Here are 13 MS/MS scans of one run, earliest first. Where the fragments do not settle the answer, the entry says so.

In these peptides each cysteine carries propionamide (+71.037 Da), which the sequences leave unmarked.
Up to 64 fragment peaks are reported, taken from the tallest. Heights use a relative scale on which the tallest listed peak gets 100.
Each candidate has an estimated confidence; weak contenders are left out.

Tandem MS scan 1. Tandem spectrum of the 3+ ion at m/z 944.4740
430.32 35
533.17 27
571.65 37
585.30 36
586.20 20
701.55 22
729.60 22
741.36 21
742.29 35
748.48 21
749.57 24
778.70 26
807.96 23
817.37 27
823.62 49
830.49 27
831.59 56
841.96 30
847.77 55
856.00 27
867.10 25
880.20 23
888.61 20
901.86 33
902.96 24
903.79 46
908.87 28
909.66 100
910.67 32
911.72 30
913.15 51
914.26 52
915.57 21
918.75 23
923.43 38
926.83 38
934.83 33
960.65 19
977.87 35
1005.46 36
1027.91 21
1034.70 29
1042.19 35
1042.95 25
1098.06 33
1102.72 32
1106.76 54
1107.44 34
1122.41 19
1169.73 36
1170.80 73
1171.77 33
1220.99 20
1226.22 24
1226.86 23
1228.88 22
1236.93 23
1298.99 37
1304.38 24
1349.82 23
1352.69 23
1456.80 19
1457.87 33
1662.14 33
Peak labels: 742.29: y12++ | 926.83: y16++ | 1005.46: y17++ | 1107.44: y19++ | 1349.82: b13
Hits:
1. ASAEPYGFRASVLFDTMQHHLALNR: 55%

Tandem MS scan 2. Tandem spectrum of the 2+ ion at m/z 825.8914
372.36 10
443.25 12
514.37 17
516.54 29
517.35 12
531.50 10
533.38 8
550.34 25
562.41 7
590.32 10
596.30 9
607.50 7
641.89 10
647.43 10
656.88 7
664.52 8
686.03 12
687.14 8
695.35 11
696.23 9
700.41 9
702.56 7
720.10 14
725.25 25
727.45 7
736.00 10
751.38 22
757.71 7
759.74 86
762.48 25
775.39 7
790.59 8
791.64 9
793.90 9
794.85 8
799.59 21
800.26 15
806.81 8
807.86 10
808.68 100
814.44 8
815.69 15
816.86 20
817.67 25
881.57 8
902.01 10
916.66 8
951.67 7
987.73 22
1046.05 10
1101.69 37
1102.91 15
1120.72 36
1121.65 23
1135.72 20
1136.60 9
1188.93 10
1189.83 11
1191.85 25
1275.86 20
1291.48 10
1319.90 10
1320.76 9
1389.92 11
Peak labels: 550.34: y5 | 664.52: y6 | 951.67: y9 | 1135.72: y11 | 720.10: y13++ | 516.54: b4 | 700.41: b6 | 815.69: b7 | 916.66: b8 | 987.73: b9 | 1101.69: b10 | 1188.93: b11 | 1275.86: b12 | 1389.92: b13 | 759.74: b14++ | 533.38: y5-NH3 | 647.43: y6-NH3 | 517.35: b4 M+1 | 1136.60: y11 M+1
Hits:
1. VLFRPSDTANSSNQD: 99%
Protein match: ER membrane protein complex subunit 5 (MMGT1, Q8N4V1)
Specificity: one end was not made by the enzyme
Order taken from the database: V1-L2, F3-R4, P5-S6

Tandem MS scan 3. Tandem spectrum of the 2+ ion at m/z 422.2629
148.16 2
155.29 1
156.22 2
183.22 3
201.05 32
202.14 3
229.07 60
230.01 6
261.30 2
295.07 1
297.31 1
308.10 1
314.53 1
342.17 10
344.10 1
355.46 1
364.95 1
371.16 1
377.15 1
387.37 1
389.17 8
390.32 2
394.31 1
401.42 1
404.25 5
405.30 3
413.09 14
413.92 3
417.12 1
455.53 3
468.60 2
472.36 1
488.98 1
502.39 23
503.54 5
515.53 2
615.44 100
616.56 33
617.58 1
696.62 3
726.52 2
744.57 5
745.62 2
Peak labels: 261.30: y2 | 389.17: y3 | 502.39: y4 | 615.44: y5 | 744.57: y6 | 229.07: b2 | 342.17: b3 | 455.53: b4 | 696.62: b6 | 201.05: a2 | 413.09: parent-H2O++ | 390.32: y3 M+1 | 503.54: y4 M+1 | 616.56: y5 M+1 | 745.62: y6 M+1
Hits:
1. VELLKLE: 50%
2. VELLKIE: 50%
These differ only by I and L, which have the same mass.

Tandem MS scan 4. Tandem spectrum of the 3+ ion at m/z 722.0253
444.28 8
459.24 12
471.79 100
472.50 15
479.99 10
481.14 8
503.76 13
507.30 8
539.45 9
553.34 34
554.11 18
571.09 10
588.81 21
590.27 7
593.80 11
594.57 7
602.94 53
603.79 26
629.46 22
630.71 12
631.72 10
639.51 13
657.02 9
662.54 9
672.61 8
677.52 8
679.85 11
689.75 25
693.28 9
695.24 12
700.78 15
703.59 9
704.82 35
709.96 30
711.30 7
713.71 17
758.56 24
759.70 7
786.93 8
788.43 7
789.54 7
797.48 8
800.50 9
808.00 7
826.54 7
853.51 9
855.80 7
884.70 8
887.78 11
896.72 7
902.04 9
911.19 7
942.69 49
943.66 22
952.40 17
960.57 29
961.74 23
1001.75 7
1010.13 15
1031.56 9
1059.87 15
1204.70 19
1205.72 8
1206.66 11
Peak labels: 459.24: y4 | 629.46: y6 | 758.56: y7 | 1206.66: y10 | 639.51: y11++ | 786.93: y14++ | 788.43: b7 | 444.28: b8++ | 479.99: b9++ | 853.51: b15++ | 759.70: y7 M+1
Hits:
1. YM(ox)HSGPVVAMVW(diox)EGLNVVK: 45%
2. YM(ox)HSGPVVAM(diox)VWEGLNVVK: 40%
Localization is not certain.

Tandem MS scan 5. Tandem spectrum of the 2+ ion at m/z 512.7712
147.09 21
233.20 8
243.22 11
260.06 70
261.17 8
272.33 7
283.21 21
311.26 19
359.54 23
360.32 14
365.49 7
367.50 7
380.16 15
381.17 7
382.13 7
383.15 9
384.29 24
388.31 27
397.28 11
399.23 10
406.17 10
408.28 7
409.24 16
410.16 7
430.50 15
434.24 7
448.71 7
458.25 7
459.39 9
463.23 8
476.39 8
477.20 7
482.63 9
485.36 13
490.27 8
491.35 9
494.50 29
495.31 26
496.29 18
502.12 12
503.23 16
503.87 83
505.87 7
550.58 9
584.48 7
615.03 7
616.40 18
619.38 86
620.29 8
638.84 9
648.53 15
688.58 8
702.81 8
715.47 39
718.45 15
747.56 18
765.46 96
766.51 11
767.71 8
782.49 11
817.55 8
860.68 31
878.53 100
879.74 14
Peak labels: 147.09: y1 | 260.06: y2 | 619.38: y5 | 782.49: y6 | 243.22: b2 | 406.17: b3 | 503.23: b4 | 765.46: b6 | 878.53: b7 | 388.31: b3-H2O | 485.36: b4-H2O | 503.87: parent-H2O++ | 620.29: y5 M+1 | 766.51: b6 M+1
Hits:
1. EIYPYVIQ: 99%
Protein match: Cytochrome c oxidase subunit 5A, mitochondrial (COX5A, P20674)
Specificity: one end was not made by the enzyme
Order taken from the database: E1-I2, Y5-V6

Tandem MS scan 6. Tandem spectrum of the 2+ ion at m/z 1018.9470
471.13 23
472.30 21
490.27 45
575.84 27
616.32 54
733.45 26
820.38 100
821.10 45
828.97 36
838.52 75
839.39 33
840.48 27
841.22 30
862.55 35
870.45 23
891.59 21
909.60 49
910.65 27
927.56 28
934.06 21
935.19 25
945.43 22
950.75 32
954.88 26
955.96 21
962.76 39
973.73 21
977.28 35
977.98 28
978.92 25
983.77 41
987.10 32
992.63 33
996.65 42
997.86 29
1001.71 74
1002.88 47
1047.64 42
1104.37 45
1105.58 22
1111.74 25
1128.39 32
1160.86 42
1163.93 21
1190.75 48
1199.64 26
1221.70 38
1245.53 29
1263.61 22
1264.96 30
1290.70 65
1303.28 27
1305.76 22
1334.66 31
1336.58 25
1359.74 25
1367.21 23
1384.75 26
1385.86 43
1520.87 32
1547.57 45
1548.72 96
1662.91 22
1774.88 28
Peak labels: 1221.70: y11 | 1384.75: y12 | 1547.57: y13 | 1774.88: y15 | 1263.61: b10 | 1334.66: b11 | 1245.53: b10-H2O | 490.27: y4 or b4
Hits:
1. VYINYYDM(ox)NAANVGWNN: 35%

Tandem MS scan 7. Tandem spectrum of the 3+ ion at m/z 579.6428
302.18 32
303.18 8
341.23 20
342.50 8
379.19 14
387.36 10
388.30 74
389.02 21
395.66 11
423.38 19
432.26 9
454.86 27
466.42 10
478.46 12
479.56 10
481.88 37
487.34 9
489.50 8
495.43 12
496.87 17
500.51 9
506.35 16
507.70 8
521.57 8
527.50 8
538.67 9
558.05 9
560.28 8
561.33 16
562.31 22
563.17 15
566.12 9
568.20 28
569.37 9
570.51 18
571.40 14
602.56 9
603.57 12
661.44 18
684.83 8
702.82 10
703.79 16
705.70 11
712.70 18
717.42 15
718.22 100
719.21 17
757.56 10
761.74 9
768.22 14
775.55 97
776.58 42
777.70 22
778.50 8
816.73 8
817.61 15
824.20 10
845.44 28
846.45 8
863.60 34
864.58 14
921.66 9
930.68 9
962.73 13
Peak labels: 478.46: y4 | 775.55: y7 | 388.30: y7++ | 712.70: y13++ | 863.60: b8 | 432.26: b8++ | 481.88: b9++ | 507.70: y10-H2O++ | 776.58: y7 M+1 | 864.58: b8 M+1
Hits:
1. AIEYEVSAVPTVLAM(ox)K: 80%

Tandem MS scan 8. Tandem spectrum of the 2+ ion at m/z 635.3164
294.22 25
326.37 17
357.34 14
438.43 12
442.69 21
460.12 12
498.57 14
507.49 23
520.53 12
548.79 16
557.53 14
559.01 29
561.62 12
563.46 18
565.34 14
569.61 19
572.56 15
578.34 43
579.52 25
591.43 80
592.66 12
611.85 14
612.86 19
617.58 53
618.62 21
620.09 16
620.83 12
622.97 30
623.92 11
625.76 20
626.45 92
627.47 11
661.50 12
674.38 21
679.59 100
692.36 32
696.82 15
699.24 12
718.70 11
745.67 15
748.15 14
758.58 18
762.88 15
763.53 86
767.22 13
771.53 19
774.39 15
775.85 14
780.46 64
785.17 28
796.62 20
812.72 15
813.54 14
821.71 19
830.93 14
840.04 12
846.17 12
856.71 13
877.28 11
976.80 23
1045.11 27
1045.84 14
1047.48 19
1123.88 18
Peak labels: 294.22: y2 | 507.49: y5 | 578.34: y6 | 679.59: y7 | 821.71: y9 | 520.53: b4 | 591.43: b5 | 692.36: b6 | 763.53: b7 | 976.80: b10 | 1123.88: b11 | 661.50: y7-H2O | 674.38: b6-H2O | 563.46: a5 | 626.45: parent-H2O++
Hits:
1. YVWAATAGGVFQ: 99%
Protein match: Profilin-2 (PFN2, P35080)
Specificity: one end was not made by the enzyme
Order taken from the database: Y1-W3, G8-V10

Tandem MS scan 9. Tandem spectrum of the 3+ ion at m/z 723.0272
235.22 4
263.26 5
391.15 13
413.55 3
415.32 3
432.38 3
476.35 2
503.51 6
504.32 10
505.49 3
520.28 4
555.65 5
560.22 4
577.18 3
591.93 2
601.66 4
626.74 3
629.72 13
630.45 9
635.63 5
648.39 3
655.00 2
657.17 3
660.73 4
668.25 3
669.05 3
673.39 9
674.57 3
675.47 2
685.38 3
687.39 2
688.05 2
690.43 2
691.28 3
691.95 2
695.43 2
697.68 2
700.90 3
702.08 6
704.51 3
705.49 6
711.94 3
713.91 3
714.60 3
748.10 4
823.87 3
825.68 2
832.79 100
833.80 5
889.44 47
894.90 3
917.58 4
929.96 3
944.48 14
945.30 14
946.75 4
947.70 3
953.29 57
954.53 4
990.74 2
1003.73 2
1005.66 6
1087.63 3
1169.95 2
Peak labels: 432.38: y4 | 560.22: y5 | 673.39: y6 | 832.79: y15++ | 953.29: y17++ | 263.26: b2 | 391.15: b3 | 504.32: b4 | 235.22: a2 | 505.49: b4 M+1 | 674.57: y6 M+1
Hits:
1. YVQLPADEVDTQLLQDAAR and a sodium ion in place of a proton (+21.982 Da), position not fixed by the fragments: 90%
Protein match: U6 snRNA-associated Sm-like protein LSm2 (LSM2, Q9Y333)

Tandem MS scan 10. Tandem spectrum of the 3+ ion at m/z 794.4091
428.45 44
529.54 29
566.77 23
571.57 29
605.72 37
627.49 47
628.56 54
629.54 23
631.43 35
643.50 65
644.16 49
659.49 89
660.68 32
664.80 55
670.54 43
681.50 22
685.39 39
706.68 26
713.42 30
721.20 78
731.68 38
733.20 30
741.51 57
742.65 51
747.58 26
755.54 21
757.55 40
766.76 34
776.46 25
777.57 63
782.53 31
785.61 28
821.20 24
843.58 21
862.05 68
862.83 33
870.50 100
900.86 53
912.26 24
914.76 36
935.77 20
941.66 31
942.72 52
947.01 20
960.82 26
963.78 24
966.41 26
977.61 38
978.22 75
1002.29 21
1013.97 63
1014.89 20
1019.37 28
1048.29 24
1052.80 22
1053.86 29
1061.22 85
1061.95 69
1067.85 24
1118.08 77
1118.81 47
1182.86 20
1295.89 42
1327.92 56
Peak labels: 627.49: y6 | 741.51: y7 | 870.50: y8 | 941.66: y9 | 571.57: b6 | 670.54: b7 | 1327.92: b13 | 664.80: b13++ | 721.20: b14++ | 821.20: b16++ | 1061.22: b21++ | 1118.08: b22++ | 747.58: b15-H2O++
Hits:
1. SPLSGEVTEINEALAENPGLVNK: 90%
Protein match: Glycine cleavage system H protein, mitochondrial (GCSH, P23434)
Specificity: one end was not made by the enzyme
Order taken from the database: S1-E6, T8-A13, P18-V21

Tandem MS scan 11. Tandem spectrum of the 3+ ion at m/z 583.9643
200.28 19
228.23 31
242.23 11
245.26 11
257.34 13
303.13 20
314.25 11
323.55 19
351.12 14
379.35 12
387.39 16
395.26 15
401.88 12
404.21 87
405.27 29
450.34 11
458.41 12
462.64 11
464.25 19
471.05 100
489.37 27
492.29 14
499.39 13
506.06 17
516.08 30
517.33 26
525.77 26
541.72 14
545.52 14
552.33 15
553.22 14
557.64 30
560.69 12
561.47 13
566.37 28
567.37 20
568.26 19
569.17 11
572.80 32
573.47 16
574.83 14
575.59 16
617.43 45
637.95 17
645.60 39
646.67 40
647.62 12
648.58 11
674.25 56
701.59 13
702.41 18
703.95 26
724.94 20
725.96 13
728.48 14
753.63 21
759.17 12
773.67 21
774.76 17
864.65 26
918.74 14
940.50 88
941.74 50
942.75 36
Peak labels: 303.13: y3 | 404.21: y4 | 517.33: y5 | 645.60: y6 | 323.55: y6++ | 773.67: y7 | 646.67: y11++ | 458.41: b4 | 701.59: b6 | 489.37: b8++ | 617.43: b10++ | 674.25: b11++ | 228.23: y2-H2O | 499.39: y5-H2O | 387.39: y7++ or y4-NH3 | 405.27: y4 M+1
Hits:
1. TNEIQDYLQQLTGAR: 99%
Protein match: Glutaredoxin-1 (GLRX, P35754)
Specificity: one end was not made by the enzyme
Order taken from the database: T1-I4, Q5-D6, Y7-L8, G13-R15

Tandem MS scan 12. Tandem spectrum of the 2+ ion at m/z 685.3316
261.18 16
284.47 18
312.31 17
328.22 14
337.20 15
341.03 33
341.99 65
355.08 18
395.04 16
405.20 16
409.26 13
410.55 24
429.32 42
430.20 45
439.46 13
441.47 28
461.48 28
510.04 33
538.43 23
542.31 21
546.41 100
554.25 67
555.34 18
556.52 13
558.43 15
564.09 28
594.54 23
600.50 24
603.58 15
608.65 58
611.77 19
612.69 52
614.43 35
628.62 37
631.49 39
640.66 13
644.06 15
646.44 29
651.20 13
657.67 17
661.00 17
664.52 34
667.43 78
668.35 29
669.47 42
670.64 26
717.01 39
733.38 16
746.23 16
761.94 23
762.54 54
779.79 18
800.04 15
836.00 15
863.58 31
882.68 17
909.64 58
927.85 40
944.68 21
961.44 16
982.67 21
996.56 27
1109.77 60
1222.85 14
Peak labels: 461.48: y4 | 608.65: y5 | 1109.77: y10 | 762.54: b7 | 909.64: b8 | 996.56: b9 | 1222.85: b11 | 261.18: b2 or y2
Hits:
1. LM(ox)DGSEIFSLLE: 65%

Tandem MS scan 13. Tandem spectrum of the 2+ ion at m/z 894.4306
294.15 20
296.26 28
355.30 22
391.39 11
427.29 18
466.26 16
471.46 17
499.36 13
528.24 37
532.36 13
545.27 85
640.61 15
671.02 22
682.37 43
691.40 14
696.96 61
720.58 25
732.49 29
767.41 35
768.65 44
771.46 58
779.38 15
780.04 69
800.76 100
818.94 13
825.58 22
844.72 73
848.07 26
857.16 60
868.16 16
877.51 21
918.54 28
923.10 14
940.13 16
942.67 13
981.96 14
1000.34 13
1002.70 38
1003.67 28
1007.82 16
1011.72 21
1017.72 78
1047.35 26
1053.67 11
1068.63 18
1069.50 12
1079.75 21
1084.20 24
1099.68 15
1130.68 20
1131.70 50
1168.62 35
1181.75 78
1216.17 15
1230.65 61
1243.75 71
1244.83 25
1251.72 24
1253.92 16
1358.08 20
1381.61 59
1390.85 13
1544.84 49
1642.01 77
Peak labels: 294.15: y2 | 720.58: y6 | 1017.72: y9 | 1243.75: y11 | 1390.85: y12 | 1544.84: y14 | 545.27: b6 | 771.46: b8 | 1068.63: b11 | 1181.75: b12 | 1381.61: b14 | 1069.50: b11 M+1 | 1244.83: y11 M+1
Hits:
1. GADPGM(ox)PEPTVLSLLW(diox)G: 80%
2. GADP(ox)GMPEPTVLSLLW(diox)G: 10%
Localization is not certain.
Protein match: Mitochondrial import receptor subunit TOM7 homolog (TOMM7, Q9P0U1)

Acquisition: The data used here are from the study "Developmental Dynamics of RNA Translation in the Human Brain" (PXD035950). Taxonomy: Homo sapiens. Experimental condition: material: neurons. Proteolysis was carried out with trypsin. Mass spectrometer LTQ Orbitrap Velos, fragmentation CID. Fragments were measured at unit resolution, so match them within 0.5 m/z.